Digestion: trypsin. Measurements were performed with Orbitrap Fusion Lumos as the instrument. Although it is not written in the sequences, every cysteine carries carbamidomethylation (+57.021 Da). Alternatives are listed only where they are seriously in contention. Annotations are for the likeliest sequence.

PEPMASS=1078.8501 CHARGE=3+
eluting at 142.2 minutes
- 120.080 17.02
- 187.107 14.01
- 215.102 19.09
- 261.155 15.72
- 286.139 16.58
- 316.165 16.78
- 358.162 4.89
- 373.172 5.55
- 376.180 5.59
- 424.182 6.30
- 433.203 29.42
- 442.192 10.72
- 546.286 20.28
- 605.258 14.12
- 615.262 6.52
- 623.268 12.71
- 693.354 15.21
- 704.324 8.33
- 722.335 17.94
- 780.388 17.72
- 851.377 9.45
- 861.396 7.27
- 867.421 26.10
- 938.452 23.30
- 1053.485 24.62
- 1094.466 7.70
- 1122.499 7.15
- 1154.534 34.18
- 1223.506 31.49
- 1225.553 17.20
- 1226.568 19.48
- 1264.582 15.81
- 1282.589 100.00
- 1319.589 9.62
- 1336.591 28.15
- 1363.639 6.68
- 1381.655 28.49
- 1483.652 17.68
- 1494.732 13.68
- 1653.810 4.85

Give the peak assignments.
120.080 = imm(F), 187.107 = a2, 215.102 = b2, 261.155 = y2, 286.139 = b3, 358.162 = internal DEI, 373.172 = b4, 376.180 = y3, 433.203 = y4, 442.192 = b5-H2O, 546.286 = y5, 605.258 = b6-H2O, 623.268 = b6, 693.354 = y6, 704.324 = b7-H2O, 722.335 = b7, 780.388 = y7, 851.377 = b8, 867.421 = y8, 938.452 = y9, 1053.485 = y10, 1094.466 = b10, 1154.534 = y11, 1223.506 = b11, 1225.553 = y12, 1264.582 = y13-H2O, 1282.589 = y13, 1336.591 = b12, 1363.639 = y14-H2O, 1381.655 = y14, 1483.652 = b13, 1494.732 = y15

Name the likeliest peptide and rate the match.
1. DVASSYVEQDEIFVSALVGATDASSFLGDNK (near certain, 99%)